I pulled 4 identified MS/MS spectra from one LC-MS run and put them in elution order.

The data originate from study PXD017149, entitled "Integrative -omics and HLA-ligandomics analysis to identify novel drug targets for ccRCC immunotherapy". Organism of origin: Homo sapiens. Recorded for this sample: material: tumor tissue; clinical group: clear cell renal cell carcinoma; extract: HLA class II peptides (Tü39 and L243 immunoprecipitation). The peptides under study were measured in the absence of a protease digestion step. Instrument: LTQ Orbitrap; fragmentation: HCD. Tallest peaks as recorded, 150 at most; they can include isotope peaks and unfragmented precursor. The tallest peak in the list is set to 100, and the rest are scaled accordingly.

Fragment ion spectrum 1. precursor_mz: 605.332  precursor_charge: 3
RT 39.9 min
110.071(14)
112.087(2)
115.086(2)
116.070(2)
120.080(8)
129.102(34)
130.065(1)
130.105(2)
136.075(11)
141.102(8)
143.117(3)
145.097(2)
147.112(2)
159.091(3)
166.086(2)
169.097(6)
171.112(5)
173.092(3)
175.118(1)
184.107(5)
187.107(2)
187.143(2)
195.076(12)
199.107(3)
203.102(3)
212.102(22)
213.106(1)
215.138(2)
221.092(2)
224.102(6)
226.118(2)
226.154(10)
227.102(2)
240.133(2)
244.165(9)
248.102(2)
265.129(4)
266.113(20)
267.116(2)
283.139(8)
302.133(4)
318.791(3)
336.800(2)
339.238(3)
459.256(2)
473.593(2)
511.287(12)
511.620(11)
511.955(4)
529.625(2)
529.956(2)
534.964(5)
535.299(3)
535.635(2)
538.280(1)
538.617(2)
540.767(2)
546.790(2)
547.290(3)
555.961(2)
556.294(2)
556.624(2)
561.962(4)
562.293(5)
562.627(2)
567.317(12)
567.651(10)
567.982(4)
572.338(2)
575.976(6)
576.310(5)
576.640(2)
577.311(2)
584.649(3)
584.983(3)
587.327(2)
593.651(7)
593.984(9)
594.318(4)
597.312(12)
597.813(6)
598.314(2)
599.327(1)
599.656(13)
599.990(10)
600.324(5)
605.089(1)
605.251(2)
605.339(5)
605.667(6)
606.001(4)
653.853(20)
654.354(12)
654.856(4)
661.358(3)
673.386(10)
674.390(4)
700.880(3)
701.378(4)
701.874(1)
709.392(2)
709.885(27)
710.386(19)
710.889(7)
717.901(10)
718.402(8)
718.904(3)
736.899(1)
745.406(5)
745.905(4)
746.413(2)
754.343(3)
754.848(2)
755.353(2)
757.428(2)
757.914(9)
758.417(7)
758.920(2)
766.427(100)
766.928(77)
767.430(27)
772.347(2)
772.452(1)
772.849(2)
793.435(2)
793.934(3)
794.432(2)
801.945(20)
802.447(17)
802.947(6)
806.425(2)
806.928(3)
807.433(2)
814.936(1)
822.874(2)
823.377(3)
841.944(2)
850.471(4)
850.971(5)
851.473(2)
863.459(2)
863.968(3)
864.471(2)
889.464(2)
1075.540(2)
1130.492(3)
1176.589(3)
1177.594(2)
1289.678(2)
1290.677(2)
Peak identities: 587.327 y5 | 546.790 y8 2+ | 597.312 y9 2+ | 653.853 y10 2+ | 717.901 y11 2+ | 766.427 y12 2+ | 511.287 y12 3+ | 801.945 y13 2+ | 534.964 y13 3+ | 850.471 y14 2+ | 567.317 y14 3+ | 212.102 b2 | 283.139 b3 | 841.944 b14 2+ | 889.464 y7-NH3 | 1075.540 y8-NH3 | 538.280 y8-NH3 2+ | 1176.589 y9-NH3 | 1289.678 y10-NH3 | 709.392 y11-NH3 2+ | 757.428 y12-H2O 2+ | 757.914 y12-NH3 2+ | 793.435 y13-NH3 2+ | 195.076 b2-NH3 | 265.129 b3-H2O | 266.113 b3-NH3 | 184.107 a2 | 599.327 p-H2O 3+ | 599.656 p-NH3 3+ | 141.102 PA-CO internal | 169.097 PA internal | 187.143 IT-CO internal | 215.138 IT internal | 226.154 PK internal | 339.238 PKI internal | 112.087 imm R-NH3 | 136.075 imm Y | 159.091 imm W | 213.106 b2 M+1 | 267.116 b3-NH3 M+1 | 511.620 y12 3+ M+1 | 511.955 y12 3+ M+2 | 535.299 y13 3+ M+1 | 535.635 y13 3+ M+2 | 547.290 y8 2+ M+1 | 567.651 y14 3+ M+1 | 567.982 y14 3+ M+2 | 597.813 y9 2+ M+1 | 598.314 y9 2+ M+2 | 599.990 p-NH3 3+ M+1 | 600.324 p-NH3 3+ M+2 | 654.354 y10 2+ M+1 | 654.856 y10 2+ M+2 | 718.402 y11 2+ M+1 | 718.904 y11 2+ M+2 | 758.417 y12-NH3 2+ M+1 | 758.920 y12-NH3 2+ M+2 | 766.928 y12 2+ M+1 | 767.430 y12 2+ M+2 | 793.934 y13-NH3 2+ M+1 | 794.432 y13-NH3 2+ M+2 | 802.447 y13 2+ M+1 | 802.947 y13 2+ M+2 | 850.971 y14 2+ M+1 | 851.473 y14 2+ M+2 | 1177.594 y9-NH3 M+1 | 1290.677 y10-NH3 M+1
Top hit: NPAPKITWYRNGQRL - high
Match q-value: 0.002
Protein: Basal cell adhesion molecule (BCAM, P50895)

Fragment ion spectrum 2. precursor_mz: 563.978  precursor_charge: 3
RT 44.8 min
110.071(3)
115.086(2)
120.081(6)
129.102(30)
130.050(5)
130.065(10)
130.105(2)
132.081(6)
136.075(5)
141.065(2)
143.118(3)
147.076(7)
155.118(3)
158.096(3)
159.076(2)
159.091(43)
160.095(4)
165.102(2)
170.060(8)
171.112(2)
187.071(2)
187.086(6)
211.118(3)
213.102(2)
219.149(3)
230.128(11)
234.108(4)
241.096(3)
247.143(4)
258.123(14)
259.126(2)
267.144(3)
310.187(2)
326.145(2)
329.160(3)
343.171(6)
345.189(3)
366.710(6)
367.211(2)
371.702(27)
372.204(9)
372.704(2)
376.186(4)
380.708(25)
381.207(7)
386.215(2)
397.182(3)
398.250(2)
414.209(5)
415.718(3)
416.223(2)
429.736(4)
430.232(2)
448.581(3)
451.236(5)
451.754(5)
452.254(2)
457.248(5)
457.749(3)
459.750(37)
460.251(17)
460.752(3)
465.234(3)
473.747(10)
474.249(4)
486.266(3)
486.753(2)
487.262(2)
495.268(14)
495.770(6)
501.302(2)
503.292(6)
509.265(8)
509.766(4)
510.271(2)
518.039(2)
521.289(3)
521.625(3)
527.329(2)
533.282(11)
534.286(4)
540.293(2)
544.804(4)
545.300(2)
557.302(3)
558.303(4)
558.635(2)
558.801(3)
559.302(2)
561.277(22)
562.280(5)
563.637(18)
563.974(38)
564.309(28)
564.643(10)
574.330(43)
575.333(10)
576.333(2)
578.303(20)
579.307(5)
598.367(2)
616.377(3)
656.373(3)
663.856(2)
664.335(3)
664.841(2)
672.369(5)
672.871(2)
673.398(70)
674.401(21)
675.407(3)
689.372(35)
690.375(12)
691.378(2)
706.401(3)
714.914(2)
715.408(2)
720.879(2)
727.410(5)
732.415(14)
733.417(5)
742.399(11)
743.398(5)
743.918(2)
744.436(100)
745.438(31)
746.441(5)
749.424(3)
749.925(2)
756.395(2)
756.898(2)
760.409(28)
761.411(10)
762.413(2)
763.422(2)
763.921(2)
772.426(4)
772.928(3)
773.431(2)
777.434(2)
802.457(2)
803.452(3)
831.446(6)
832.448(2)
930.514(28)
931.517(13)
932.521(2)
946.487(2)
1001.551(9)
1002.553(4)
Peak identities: 147.076 y1 | 234.108 y2 | 503.292 y4 | 574.330 y5 | 673.398 y6 | 744.436 y7 | 930.514 y8 | 1001.551 y9 | 187.071 b2 | 343.171 b3 | 414.209 b4 | 561.277 b5 | 689.372 b6 | 345.189 b6 2+ | 760.409 b7 | 380.708 b7 2+ | 946.487 b8 | 473.747 b8 2+ | 509.265 b9 2+ | 672.369 b12 2+ | 772.426 b14 2+ | 130.050 y1-NH3 | 486.266 y4-NH3 | 557.302 y5-NH3 | 656.373 y6-NH3 | 727.410 y7-NH3 | 457.248 y8-NH3 2+ | 743.918 y13-NH3 2+ | 326.145 b3-NH3 | 397.182 b4-NH3 | 742.399 b7-H2O | 371.702 b7-H2O 2+ | 465.234 b8-NH3 2+ | 663.856 b12-NH3 2+ | 763.422 b14-H2O 2+ | 159.076 a2 | 386.215 a4 | 533.282 a5 | 732.415 a7 | 558.303 p-NH3 3+ | 563.974 p 3+ | 143.118 AV-CO internal | 171.112 AV internal | 230.128 AW-CO internal | 258.123 AW internal | 329.160 AWA internal | 398.250 AVAR internal | 120.081 imm F | 159.091 imm W | 160.095 imm W M+1 | 259.126 AW internal M+1 | 372.204 b7-H2O 2+ M+1 | 372.704 b7-H2O 2+ M+2 | 381.207 b7 2+ M+1 | 457.749 y8-NH3 2+ M+1 | 474.249 b8 2+ M+1 | 509.766 b9 2+ M+1 | 510.271 b9 2+ M+2 | 534.286 a5 M+1 | 558.635 p-NH3 3+ M+1 | 562.280 b5 M+1 | 564.309 p 3+ M+1 | 564.643 p 3+ M+2 | 575.333 y5 M+1 | 576.333 y5 M+2 | 672.871 b12 2+ M+1 | 674.401 y6 M+1 | 675.407 y6 M+2 | 690.375 b6 M+1 | 691.378 b6 M+2 | 733.417 a7 M+1 | 743.398 b7-H2O M+1 | 745.438 y7 M+1 | 746.441 y7 M+2 | 761.411 b7 M+1 | 762.413 b7 M+2 | 763.921 b14-H2O 2+ M+1 | 772.928 b14 2+ M+1 | 773.431 b14 2+ M+2 | 931.517 y8 M+1 | 932.521 y8 M+2 | 1002.553 y9 M+1
Top hit: GERAFKAWAVARLSQ - high
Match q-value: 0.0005
Protein: Albumin (ALB, P02768)

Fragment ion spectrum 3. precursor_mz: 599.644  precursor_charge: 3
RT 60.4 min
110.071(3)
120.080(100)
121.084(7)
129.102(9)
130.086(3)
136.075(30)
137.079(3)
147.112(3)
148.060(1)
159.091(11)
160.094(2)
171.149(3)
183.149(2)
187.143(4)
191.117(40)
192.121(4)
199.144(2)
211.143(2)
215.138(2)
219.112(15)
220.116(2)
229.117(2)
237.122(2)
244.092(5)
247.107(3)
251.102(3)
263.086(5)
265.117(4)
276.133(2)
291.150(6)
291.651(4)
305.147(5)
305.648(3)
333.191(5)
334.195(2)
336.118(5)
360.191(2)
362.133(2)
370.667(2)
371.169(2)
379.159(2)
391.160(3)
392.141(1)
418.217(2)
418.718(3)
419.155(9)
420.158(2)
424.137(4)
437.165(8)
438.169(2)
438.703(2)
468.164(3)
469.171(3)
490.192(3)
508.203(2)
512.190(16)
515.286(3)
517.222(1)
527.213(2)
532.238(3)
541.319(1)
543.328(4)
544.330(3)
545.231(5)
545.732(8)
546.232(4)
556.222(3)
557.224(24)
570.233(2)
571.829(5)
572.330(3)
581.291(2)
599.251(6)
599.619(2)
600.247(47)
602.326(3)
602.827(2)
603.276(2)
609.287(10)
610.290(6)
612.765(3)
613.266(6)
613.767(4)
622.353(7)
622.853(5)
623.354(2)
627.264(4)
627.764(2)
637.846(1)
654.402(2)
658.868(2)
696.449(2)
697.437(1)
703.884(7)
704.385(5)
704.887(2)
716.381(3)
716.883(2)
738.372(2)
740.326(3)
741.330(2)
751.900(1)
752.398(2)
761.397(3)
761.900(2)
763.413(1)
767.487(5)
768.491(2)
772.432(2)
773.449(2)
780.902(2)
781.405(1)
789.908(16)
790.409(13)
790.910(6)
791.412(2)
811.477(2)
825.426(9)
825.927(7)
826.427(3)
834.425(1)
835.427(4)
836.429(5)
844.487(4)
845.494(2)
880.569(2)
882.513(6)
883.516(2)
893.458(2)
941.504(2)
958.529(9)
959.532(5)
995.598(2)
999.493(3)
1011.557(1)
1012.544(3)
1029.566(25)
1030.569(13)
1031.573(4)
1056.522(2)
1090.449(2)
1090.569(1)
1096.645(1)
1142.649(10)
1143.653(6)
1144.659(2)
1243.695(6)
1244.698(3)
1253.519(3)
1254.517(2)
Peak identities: 148.060 y1 | 263.086 y2 | 773.449 y6 | 844.487 y7 | 958.529 y8 | 1029.566 y9 | 515.286 y9 2+ | 1142.649 y10 | 571.829 y10 2+ | 1243.695 y11 | 622.353 y11 2+ | 703.884 y12 2+ | 761.397 y13 2+ | 789.908 y14 2+ | 219.112 b2 | 276.133 b3 | 391.160 b4 | 825.426 b15 2+ | 941.504 y8-NH3 | 1011.557 y9-H2O | 1012.544 y9-NH3 | 752.398 y13-H2O 2+ | 780.902 y14-H2O 2+ | 191.117 a2 | 187.143 TI-CO internal | 215.138 TI internal | 229.117 ID internal | 237.122 YT-CO internal | 244.092 AGD internal | 247.107 YT-H2O internal | 265.117 YT internal | 336.118 GDY internal | 437.165 GDYT internal | 120.080 imm F | 136.075 imm Y | 121.084 imm F M+1 | 137.079 imm Y M+1 | 192.121 a2 M+1 | 220.116 b2 M+1 | 438.169 GDYT internal M+1 | 572.330 y10 2+ M+1 | 622.853 y11 2+ M+1 | 623.354 y11 2+ M+2 | 704.385 y12 2+ M+1 | 704.887 y12 2+ M+2 | 761.900 y13 2+ M+1 | 781.405 y14-H2O 2+ M+1 | 790.409 y14 2+ M+1 | 790.910 y14 2+ M+2 | 791.412 y14 2+ M+3 | 825.927 b15 2+ M+1 | 826.427 b15 2+ M+2 | 845.494 y7 M+1 | 959.532 y8 M+1 | 1030.569 y9 M+1 | 1031.573 y9 M+2 | 1143.653 y10 M+1 | 1144.659 y10 M+2 | 1244.698 y11 M+1
Top hit: FAGDYTIANARKLIDE - high
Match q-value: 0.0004
Protein: Protein XRP2 (RP2, O75695)

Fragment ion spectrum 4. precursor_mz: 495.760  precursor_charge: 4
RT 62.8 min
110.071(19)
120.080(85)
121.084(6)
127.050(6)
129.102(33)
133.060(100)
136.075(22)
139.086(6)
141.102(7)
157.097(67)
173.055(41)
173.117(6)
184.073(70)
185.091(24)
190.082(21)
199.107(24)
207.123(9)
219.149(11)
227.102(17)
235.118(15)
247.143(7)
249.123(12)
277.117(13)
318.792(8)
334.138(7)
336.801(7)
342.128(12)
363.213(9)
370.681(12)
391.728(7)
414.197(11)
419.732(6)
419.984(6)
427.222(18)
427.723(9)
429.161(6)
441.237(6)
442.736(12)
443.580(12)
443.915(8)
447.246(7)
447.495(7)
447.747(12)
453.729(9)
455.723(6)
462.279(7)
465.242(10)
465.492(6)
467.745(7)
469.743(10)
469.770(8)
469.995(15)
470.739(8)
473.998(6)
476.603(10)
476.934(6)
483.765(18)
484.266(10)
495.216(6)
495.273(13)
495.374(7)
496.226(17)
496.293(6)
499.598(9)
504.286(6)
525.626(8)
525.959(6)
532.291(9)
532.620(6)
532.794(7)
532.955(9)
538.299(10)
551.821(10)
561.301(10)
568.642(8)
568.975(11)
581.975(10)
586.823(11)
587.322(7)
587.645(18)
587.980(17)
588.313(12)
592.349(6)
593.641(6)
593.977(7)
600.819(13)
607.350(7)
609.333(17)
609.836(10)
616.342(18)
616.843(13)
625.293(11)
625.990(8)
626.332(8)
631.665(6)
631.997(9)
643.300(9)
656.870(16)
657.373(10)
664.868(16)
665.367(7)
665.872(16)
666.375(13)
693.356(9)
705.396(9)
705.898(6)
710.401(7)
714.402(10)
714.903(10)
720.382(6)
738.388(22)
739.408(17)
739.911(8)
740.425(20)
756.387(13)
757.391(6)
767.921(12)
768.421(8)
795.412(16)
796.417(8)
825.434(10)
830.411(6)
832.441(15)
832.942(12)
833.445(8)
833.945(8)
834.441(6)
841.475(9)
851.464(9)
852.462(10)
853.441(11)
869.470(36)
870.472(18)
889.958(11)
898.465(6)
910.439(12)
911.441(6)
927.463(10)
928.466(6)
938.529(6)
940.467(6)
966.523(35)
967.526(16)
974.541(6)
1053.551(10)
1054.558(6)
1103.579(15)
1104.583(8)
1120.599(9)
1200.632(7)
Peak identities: 133.060 y1 | 190.082 y2 | 693.356 y6 | 830.411 y7 | 927.463 y8 | 898.465 y15 2+ | 631.665 y16 3+ | 473.998 y16 4+ | 185.091 b2 | 429.161 b4 | 414.197 b7 2+ | 940.467 b8 | 470.739 b8 2+ | 1053.551 b9 | 173.055 y2-NH3 | 910.439 y8-NH3 | 455.723 y8-NH3 2+ | 767.921 y13-NH3 2+ | 825.434 y14-NH3 2+ | 889.958 y15-NH3 2+ | 157.097 a2 | 334.138 FEG internal | 342.128 PED internal | 363.213 PHK internal | 462.279 PHKV internal | 738.388 PHKVFE internal | 110.071 imm H | 120.080 imm F | 121.084 imm F M+1 | 631.997 y16 3+ M+1 | 768.421 y13-NH3 2+ M+1 | 911.441 y8-NH3 M+1 | 928.466 y8 M+1 | 1054.558 b9 M+1
Top hit: SPEDLERLLPHKVFEGN - high
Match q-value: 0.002
Protein: Glucose-6-phosphate isomerase (GPI, P06744)